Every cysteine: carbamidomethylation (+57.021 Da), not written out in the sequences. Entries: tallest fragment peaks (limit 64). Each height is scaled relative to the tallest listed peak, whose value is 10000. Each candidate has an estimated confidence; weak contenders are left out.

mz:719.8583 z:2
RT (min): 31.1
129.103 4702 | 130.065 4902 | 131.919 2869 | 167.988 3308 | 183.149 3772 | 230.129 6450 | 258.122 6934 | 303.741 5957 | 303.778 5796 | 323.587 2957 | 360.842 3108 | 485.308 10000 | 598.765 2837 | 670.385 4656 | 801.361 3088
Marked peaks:
y4: 485.31
y7 +GGA: 670.39
b2 +WA: 258.12
y1-H2O: 129.10
a2: 230.13
Match: WAAPNNDGGAPIQK
Probability correct: 60%

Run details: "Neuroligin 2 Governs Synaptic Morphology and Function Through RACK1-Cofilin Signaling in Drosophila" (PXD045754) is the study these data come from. Origin (species): Drosophila melanogaster. Recorded for this sample: extract: affinity pull-down. The proteins underwent trypsin digestion. The fragmentation method was HCD, and the measurements were made on Q Exactive.